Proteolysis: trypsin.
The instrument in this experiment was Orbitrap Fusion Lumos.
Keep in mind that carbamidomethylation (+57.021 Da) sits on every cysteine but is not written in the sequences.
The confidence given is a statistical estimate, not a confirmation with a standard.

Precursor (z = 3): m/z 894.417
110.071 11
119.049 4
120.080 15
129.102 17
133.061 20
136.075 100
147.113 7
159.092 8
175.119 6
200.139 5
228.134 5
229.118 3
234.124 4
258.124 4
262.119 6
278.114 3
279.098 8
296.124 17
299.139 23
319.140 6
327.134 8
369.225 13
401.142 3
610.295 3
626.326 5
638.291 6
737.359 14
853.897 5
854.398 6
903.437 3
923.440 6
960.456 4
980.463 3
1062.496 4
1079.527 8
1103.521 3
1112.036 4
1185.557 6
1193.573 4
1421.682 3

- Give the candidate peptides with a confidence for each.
  ADKDAHVWGVNLDGNNVNFGVYYN
ID confidence: 99%

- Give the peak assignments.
  110.07 immonium H | 120.08 immonium F | 133.06 y1 | 136.08 immonium Y | 159.09 immonium W | 200.14 internal-NL-28 | 228.13 internal-NL | 229.12 internal-LD | 234.12 internal-NF-28 | 262.12 internal-NF | 278.11 y2-18 | 279.10 y2-17 | 296.12 y2 | 299.14 internal-YY-28 | 319.14 internal-NFG | 327.13 internal-YY | 401.14 internal-DGNN | 610.30 a6 | 638.29 b6 | 737.36 b7 | 853.90 b16^2 | 854.40 b16^2 M+1 | 903.44 b17^2 | 923.44 b8 | 960.46 b18^2 | 980.46 b9 | 1062.50 b20^2 | 1079.53 b10 | 1103.52 b21-17^2 | 1112.04 b21^2 | 1193.57 b11 | 1421.68 b13

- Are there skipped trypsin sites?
  Count: 1. Location: after K3.

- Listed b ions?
  b6, b7, b8, b9, b10, b11, b13, b16, b17, b18, b20 and b21.